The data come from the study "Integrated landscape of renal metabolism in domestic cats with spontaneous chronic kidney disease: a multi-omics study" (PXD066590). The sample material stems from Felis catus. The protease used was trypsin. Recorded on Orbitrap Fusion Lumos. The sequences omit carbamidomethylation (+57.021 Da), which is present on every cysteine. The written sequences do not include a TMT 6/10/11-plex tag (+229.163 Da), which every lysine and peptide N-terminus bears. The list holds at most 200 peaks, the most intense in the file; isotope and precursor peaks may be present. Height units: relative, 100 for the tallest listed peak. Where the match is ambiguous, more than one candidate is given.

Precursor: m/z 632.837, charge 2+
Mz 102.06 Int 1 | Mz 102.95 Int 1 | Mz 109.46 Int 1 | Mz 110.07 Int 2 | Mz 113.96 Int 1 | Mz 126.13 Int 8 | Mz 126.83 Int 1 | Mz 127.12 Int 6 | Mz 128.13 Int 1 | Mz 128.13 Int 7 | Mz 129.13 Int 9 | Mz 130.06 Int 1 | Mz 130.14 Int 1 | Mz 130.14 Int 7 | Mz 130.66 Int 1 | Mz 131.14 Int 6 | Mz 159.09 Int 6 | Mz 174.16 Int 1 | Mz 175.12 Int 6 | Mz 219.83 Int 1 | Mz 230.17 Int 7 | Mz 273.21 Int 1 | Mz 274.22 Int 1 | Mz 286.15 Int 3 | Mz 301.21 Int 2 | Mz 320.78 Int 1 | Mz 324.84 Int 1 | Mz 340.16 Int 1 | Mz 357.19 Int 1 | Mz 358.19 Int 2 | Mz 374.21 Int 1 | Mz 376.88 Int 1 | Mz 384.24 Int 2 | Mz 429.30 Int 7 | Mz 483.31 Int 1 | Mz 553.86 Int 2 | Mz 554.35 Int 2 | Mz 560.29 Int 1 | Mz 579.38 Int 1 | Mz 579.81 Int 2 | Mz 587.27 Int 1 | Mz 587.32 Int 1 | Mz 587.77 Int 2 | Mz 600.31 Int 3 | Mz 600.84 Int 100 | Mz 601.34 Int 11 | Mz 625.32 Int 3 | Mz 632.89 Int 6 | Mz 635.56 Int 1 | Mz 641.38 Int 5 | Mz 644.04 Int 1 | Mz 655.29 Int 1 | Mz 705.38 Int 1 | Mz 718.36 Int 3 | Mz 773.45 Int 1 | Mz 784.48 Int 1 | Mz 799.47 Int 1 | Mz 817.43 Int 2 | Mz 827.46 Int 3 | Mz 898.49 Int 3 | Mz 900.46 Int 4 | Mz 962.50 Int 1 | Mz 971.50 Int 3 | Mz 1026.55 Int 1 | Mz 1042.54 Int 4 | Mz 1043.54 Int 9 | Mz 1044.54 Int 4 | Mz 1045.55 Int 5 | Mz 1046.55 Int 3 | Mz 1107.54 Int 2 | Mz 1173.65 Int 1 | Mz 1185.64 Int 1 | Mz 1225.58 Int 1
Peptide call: AM[Oxidation]VASWAQR, 90%
Mods: oxidation on M2
Molecular formula: C52[13C]4H90N15[15N]O15S
Taxon: Felis catus
Explained peaks: [(600.84, "precursor-CH4SO++"), (601.34, "precursor-CH4SO++ 13C"), (129.13, "tag reporter"), (126.13, "tag reporter"), (130.14, "tag reporter"), (128.13, "tag reporter"), (230.17, "whole tag"), (127.12, "tag reporter"), (175.12, "y1"), (131.14, "tag reporter"), (159.09, "Imm-W"), (641.38, "b5-CH4SO"), (900.46, "y8-CH4SO"), (898.49, "b7-CH4SO"), (827.46, "b6-CH4SO"), (286.15, "y2-NH3"), (718.36, "y6"), (817.43, "y7"), (301.21, "b1"), (384.24, "b2-CH4SO"), (554.35, "b4-CH4SO"), (483.31, "b3-CH4SO"), (357.19, "y3-NH3"), (705.38, "b5"), (273.21, "a1"), (1026.55, "b8-CH4SO"), (560.29, "y4"), (962.50, "b7"), (128.13, "tag reporter"), (374.21, "y3"), (130.14, "tag reporter")]